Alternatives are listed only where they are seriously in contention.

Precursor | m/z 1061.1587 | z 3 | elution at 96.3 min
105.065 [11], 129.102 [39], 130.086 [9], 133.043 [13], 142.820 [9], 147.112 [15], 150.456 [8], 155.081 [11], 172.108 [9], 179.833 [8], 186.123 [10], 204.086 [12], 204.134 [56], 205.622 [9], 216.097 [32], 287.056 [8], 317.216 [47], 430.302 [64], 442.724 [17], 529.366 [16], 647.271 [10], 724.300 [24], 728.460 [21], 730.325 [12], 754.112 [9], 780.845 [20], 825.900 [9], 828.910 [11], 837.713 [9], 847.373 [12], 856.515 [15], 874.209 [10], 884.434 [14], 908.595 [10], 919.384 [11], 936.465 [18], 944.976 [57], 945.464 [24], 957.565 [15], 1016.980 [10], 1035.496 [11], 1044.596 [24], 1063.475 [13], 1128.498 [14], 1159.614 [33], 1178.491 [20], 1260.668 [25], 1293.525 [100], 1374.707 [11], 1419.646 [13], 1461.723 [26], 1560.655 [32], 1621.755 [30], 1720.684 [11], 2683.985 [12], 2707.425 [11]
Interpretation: SQQSSGRTSGSDDPGIC[Carbamidomethyl]SNTDSTQAQVLLGK - confident, 99%
Mods: carbamidomethylation on C17 | Molecular formula: C125H209N41O54S | Error: -1.5 ppm | Species: Homo sapiens | Precursor neutral mass: 3180.454 Da | Order not fixed by the main ion series: S1-Q2, S4-S11, P14-G15, A25-Q26
Annotated peaks: {"b13": 1293.525, "y4": 430.302, "y18++": 944.976, "y2": 204.134, "y3": 317.216, "y1-H2O": 129.102, "y11": 1159.614, "b16": 1560.655, "b2": 216.097, "y15": 1621.755, "y14": 1461.723, "y12": 1260.668, "y10": 1044.596, "b15++": 724.300, "y7": 728.460, "b12": 1178.491, "b16++": 780.845, "y18-NH3++": 936.465, "y5": 529.366, "y8": 856.515, "y1": 147.112, "y9": 957.565, "y28++": 1419.646, "immonium C(cam)": 133.043, "b11": 1063.475, "internal PG": 155.081, "b17": 1720.684, "y13": 1374.707, "b13++": 647.271, "y2-H2O": 186.123, "y1-NH3": 130.086}

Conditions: Species: Homo sapiens. Recorded for this sample: material: brain; extract: sarkosyl-insoluble fraction; clinical group: Parkinson's disease; method: label-free LC-MS/MS, Q Exactive Plus. Digestion: trypsin. Fragmentation | HCD.